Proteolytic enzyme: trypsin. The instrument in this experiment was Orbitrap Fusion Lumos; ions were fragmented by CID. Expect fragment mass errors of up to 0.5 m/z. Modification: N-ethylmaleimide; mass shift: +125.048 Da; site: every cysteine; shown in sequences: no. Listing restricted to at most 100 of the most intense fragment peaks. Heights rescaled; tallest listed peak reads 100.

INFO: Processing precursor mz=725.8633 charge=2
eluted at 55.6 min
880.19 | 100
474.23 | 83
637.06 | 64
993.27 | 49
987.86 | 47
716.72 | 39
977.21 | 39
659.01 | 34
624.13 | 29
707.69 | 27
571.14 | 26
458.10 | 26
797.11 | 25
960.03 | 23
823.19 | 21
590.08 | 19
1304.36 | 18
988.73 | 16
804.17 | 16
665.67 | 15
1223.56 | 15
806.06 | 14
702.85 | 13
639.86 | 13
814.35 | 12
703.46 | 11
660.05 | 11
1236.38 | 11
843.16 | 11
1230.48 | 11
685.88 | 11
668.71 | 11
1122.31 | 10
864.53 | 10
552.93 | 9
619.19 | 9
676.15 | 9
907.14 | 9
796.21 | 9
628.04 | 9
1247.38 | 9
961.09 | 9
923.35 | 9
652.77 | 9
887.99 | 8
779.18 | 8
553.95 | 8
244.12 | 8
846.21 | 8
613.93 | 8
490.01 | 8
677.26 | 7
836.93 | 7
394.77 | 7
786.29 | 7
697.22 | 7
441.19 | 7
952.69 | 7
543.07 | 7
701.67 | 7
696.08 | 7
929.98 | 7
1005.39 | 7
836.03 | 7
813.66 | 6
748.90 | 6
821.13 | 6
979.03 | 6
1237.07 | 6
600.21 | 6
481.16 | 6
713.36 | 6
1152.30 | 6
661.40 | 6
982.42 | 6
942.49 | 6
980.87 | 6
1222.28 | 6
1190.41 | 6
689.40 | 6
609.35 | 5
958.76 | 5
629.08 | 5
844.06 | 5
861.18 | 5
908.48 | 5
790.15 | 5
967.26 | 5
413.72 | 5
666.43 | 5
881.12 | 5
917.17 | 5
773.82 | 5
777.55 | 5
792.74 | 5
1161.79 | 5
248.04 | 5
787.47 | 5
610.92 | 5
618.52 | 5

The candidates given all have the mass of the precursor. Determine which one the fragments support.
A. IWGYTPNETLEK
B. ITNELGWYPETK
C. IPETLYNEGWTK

Selected: B, ITNELGWYPETK. Matching b and y ions: 4 for A, 16 for B and 5 for C.

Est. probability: 0.99
Interpreted peaks:
248.04	y2
474.23	y4
637.06	y5
823.19	y6
880.19	y7
993.27	y8
1122.31	y9
1236.38	y10
458.10	b4
571.14	b5
628.04	b6
814.35	b7
977.21	b8
1304.36	b11
796.21	b7-H2O
797.11	b7-NH3
543.07	a5
619.19	y5-H2O or y10++
716.72	precursor-H2O++
881.12	y7 M+1